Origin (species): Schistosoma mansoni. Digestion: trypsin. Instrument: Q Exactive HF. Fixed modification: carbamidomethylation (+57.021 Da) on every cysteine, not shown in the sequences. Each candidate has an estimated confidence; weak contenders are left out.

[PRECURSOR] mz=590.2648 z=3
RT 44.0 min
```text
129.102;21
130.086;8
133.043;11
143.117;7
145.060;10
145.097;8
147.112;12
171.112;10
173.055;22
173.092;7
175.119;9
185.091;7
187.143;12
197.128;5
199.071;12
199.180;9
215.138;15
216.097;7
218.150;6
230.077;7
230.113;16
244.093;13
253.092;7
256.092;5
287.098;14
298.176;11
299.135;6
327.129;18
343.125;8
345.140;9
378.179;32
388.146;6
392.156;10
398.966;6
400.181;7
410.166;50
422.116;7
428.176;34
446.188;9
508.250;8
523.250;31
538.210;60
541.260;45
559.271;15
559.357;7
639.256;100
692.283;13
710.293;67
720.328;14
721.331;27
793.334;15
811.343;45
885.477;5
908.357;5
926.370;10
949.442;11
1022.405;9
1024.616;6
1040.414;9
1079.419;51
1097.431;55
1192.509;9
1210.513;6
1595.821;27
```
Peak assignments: 147.112 = y1 +K | 218.150 = y2 +A | 378.179 = y3 +C | 538.210 = y4 +C | 639.256 = y5 +T | 710.293 = y6 +A | 811.343 = y7 +T | 926.370 = y8 +D | 1040.414 = y10 +GG | 1097.431 = y11 +G | 1210.513 = y12 +I | 173.055 = b2 +N(+0.98)G | 244.093 = b3 +A | 345.140 = b4 +T | 446.188 = b5 +T | 559.271 = b6 +I | 129.102 = y1-H2O | 130.086 = y1-NH3 | 692.283 = y6-H2O | 793.334 = y7-H2O | 908.357 = y8-H2O | 1022.405 = y10-H2O | 1079.419 = y11-H2O | 1192.509 = y12-H2O | 327.129 = b4-H2O | 428.176 = b5-H2O | 541.260 = b6-H2O | 145.060 = a2 | 216.097 = a3 | 143.117 = internal IG-CO | 145.097 = internal AT-CO | 171.112 = internal IG | 173.092 = internal AT | 187.143 = internal TI-CO | 197.128 = internal TI-H2O | 215.138 = internal TI | 230.077 = internal GGD | 230.113 = internal GAT | 287.098 = internal GGGD | 422.116 = internal TCC | 133.043 = immonium C(cam)
Potential peptides:
- N(+0.98)GATTIIGGGDTATCCAK 0.98
Molecular formula: C69H117N21O29S2
Precursor mass error: -2.4 ppm
Intensity explained: 74%
Cleavages seen: 15 of 17
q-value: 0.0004
Precursor neutral mass: 1767.773 Da
Residues the ladder does not order: N1-G2